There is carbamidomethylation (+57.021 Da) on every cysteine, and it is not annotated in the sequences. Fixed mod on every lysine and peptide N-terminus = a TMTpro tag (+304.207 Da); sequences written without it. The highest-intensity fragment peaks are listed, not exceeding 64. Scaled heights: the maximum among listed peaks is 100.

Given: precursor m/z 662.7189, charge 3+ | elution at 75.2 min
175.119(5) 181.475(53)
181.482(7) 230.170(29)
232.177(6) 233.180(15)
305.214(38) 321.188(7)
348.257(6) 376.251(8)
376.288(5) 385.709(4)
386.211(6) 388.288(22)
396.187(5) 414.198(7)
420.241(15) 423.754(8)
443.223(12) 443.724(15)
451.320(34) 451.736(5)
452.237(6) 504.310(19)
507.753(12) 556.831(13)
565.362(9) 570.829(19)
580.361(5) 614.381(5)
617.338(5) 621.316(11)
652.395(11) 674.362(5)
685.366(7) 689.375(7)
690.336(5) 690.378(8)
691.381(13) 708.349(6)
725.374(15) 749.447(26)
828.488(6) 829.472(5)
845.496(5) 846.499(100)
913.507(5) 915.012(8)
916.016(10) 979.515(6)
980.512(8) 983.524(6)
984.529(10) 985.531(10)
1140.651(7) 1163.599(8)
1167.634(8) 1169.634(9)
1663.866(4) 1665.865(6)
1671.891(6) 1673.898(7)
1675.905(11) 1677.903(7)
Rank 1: DSNSKPPSNK, 99%
Explained intensity: 40% | Bond coverage: 8 of 9 | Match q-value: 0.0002 | From protein: Neurabin-1 (Ppp1r9a, H3BJD6) | Location: 254-263 | Species: Mus musculus | Measured neutral mass: 1985.135 Da | Residues the ladder does not order: S2-N3
Peak labels:
846.499  y5
305.214  intact tag
451.320  y1
749.447  y4
570.829  b5++
420.241  b1
652.395  y3
621.316  b3
565.362  y2
423.754  y5++
1140.651  b5
708.349  b4
828.488  y5-H2O
829.472  y5-NH3
690.336  b4-H2O
396.187  internal PPSN

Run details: The study's record names Homo sapiens and Mus musculus. The sample: run type: fraction series; material: hippocampus; tmt channels: wild type and Crbn knockout mice (4 each); fraction: 10. Digested with trypsin. Which instrument and fragmentation? Orbitrap Eclipse and HCD.